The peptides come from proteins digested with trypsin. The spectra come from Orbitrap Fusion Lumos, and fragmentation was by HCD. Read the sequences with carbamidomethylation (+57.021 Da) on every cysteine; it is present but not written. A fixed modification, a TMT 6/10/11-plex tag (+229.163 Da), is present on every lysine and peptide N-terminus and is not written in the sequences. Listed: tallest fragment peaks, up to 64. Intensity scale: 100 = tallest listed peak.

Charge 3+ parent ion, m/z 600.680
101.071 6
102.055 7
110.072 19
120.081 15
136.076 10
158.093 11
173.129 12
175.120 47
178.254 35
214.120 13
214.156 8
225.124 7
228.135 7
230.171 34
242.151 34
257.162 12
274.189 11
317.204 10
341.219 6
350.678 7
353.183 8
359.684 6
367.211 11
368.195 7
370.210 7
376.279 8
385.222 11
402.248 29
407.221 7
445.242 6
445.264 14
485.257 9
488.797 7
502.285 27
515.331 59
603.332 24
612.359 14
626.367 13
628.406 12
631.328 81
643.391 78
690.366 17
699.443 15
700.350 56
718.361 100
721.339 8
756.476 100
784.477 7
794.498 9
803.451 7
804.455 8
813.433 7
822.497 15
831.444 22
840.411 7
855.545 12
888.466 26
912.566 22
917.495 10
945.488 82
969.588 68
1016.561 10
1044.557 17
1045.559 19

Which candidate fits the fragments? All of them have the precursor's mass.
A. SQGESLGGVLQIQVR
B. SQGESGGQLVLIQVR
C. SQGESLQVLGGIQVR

Choice A, SQGESLGGVLQIQVR.

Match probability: 0.99
Peaks accounted for: 101.071 -> immonium Q, 102.055 -> immonium E, 158.093 -> y1-NH3, 175.120 -> y1, 214.120 -> internal-GGV, 214.156 -> internal-LQ-CO, 228.135 -> internal-QV, 230.171 -> tag ion, 242.151 -> internal-LQ, 257.162 -> y2-NH3, 274.189 -> y2, 317.204 -> b1, 341.219 -> internal-VLQ, 370.210 -> internal-QIQ, 385.222 -> y3-NH3, 402.248 -> y3, 445.264 -> b2, 485.257 -> b3-NH3, 502.285 -> b3, 515.331 -> y4, 603.332 -> a4, 626.367 -> y5-NH3, 631.328 -> b4, 643.391 -> y5, 690.366 -> a5, 700.350 -> b5-H2O, 718.361 -> b5, 756.476 -> y6, 803.451 -> a6, 813.433 -> b6-H2O, 831.444 -> b6, 855.545 -> y7, 888.466 -> b7, 912.566 -> y8, 917.495 -> a8, 945.488 -> b8, 969.588 -> y9, 1016.561 -> a9, 1044.557 -> b9, 1045.559 -> b9 M+1